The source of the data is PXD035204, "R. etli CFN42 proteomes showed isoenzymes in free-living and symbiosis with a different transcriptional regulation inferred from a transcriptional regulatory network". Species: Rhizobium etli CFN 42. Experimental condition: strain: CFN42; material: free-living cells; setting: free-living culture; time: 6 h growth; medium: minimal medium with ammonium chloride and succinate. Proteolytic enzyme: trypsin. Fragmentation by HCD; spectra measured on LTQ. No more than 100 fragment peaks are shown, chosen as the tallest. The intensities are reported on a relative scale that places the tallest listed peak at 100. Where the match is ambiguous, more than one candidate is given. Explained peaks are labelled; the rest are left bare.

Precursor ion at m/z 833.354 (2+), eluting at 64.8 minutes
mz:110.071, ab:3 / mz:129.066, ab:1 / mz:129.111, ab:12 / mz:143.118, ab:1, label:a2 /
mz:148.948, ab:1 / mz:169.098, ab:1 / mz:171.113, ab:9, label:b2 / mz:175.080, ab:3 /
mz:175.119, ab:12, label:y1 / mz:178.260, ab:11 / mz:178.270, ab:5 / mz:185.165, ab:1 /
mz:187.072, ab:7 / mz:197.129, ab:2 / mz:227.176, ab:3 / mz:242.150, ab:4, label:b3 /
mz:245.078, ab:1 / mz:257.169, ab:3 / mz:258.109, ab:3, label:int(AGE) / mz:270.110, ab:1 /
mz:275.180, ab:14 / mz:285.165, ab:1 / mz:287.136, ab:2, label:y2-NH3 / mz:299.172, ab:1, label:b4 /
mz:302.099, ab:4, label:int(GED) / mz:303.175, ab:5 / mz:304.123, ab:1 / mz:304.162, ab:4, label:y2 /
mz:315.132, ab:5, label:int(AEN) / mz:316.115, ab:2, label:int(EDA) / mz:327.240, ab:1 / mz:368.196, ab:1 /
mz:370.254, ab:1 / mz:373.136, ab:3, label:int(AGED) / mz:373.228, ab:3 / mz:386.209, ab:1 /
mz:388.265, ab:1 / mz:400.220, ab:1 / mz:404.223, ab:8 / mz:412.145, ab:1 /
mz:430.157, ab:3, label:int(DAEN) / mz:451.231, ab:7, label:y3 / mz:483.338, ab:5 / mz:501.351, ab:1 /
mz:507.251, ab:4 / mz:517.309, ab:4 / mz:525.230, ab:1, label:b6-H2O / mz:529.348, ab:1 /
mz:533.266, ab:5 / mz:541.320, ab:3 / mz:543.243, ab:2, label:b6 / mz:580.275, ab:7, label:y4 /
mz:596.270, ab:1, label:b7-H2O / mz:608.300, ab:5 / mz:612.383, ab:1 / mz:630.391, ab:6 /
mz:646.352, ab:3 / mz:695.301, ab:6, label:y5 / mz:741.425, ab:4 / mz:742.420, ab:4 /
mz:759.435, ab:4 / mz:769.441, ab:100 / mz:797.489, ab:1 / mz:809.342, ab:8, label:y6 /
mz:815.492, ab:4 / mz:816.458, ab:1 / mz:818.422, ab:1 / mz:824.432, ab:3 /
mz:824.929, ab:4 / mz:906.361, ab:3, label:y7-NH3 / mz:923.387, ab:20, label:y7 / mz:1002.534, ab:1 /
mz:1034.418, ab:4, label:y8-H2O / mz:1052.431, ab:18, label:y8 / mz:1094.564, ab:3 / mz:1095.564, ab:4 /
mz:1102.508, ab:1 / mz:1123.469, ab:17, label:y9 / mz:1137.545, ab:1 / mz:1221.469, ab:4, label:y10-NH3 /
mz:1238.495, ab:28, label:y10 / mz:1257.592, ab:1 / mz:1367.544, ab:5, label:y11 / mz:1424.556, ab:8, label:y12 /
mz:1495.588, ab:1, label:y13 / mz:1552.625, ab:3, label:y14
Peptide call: IGAGEDAENNDEFER - 99%
Modified residues: none | Monoisotopic mass: 1664.6914 Da | Matched intensity: 42% | Bonds covered: 14 of 14 | Protein match: Glutamate synthase [NADPH] large chain (gltB, Q2K4B4) | Protein positions: 180-194 | Neutral mass: 1664.693 Da | Cleavage: one end was not made by the enzyme | Stretches of unproven order: none